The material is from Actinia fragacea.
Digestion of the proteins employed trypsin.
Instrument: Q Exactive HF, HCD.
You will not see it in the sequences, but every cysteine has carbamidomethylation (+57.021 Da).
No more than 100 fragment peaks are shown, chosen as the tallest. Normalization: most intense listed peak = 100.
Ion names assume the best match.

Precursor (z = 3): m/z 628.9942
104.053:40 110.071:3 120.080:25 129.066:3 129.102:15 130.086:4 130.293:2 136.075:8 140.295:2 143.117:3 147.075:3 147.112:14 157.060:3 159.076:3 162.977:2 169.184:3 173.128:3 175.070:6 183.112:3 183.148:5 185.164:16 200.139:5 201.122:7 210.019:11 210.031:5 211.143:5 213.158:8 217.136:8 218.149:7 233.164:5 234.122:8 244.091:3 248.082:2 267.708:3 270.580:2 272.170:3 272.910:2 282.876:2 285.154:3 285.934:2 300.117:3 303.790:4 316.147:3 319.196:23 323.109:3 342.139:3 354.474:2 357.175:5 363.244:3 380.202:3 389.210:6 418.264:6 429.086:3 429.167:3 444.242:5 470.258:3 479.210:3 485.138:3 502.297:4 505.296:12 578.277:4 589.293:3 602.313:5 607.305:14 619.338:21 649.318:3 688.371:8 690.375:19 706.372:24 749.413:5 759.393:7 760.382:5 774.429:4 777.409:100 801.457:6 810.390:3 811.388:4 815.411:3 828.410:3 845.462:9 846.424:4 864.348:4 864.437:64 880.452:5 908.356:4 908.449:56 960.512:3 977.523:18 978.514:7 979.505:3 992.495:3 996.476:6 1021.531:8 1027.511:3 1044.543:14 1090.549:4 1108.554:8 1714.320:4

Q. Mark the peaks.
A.
- 147.112: y1
- 218.149: y2
- 319.196: y3
- 418.264: y4
- 505.296: y5
- 619.338: y6
- 690.375: y7
- 864.437: y9
- 977.523: y10
- 444.242: b4
- 607.305: b5
- 706.372: b6
- 777.409: b7
- 389.210: b7++
- 908.449: b8
- 1021.531: b9
- 129.102: y1-H2O
- 130.086: y1-NH3
- 200.139: y2-H2O
- 201.122: y2-NH3
- 602.313: y6-NH3
- 846.424: y9-H2O
- 589.293: b5-H2O
- 759.393: b7-H2O
- 760.382: b7-NH3
- 380.202: b7-H2O++
- 1090.549: b10-H2O
- 749.413: a7
- 880.452: a8
- 147.075: SS-CO internal
- 157.060: SS-H2O internal
- 159.076: SA internal
- 175.070: SS internal
- 316.147: SDI internal
- 479.210: SDIY internal
- 104.053: immonium M
- 136.075: immonium Y

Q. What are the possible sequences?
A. KSDIYVAMLSSANSVTAK
Estimated confidence: secure

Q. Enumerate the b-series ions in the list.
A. b4, b5, b6, b7, b8 and b9.